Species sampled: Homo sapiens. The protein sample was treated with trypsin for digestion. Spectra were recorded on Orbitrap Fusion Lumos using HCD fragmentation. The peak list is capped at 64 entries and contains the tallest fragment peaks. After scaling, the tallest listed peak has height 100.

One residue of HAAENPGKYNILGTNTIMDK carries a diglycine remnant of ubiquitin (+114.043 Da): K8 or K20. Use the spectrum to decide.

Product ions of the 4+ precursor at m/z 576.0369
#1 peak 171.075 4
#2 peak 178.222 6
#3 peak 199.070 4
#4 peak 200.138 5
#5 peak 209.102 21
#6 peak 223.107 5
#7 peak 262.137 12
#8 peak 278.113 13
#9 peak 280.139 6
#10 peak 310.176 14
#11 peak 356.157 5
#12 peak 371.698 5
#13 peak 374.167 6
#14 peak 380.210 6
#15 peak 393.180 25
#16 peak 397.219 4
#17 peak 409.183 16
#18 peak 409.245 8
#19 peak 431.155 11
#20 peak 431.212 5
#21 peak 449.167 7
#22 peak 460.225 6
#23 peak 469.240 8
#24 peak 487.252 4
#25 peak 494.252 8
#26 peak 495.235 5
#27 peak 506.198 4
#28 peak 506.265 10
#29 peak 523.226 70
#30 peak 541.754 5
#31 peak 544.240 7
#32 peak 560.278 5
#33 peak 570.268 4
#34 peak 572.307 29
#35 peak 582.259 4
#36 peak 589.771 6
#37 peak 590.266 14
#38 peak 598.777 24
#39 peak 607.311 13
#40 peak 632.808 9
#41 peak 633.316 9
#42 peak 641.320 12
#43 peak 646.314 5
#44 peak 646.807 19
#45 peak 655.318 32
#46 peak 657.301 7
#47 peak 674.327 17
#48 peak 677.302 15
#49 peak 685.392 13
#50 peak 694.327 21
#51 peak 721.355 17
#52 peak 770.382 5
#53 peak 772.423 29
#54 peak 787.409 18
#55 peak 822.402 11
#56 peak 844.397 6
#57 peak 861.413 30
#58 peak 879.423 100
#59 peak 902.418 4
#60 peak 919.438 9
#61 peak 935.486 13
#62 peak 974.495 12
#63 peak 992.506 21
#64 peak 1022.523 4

y3 at 393.180, b11(2+) at 655.318 and y8 at 879.423 will fit K8 but will not fit K20. The modified site is K8, giving HAAENPGK[GG]YNILGTNTIMDK.

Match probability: 99%
Interpreted peaks:
262.137 → y2
393.180 → y3
506.265 → y4
607.311 → y5
721.355 → y6
822.402 → y7
879.423 → y8
992.506 → y9
209.102 → b2
280.139 → b3
409.183 → b4
523.226 → b5
677.302 → b7
919.438 → b8
460.225 → b8(2+)
541.754 → b9(2+)
598.777 → b10(2+)
655.318 → b11(2+)
861.413 → y8-H2O
431.212 → y8-H2O(2+)
974.495 → y9-H2O
506.198 → b5-NH3
902.418 → b8-NH3
589.771 → b10-H2O(2+)
590.266 → b10-NH3(2+)
646.314 → b11-H2O(2+)
646.807 → b11-NH3(2+)
278.113 → internal YN
374.167 → internal GTNT
397.219 → internal PGK[GG]
674.327 → internal PGK[GG]YN
787.409 → internal PGK[GG]YNI
Probable second peptide in the scan: ESYSIYVYK, charge 2, m/z 576.29; its peaks: y2 310.176, y3 409.245, y4 572.307, y5 685.392, y6 772.423, y7 935.486, y8 1022.523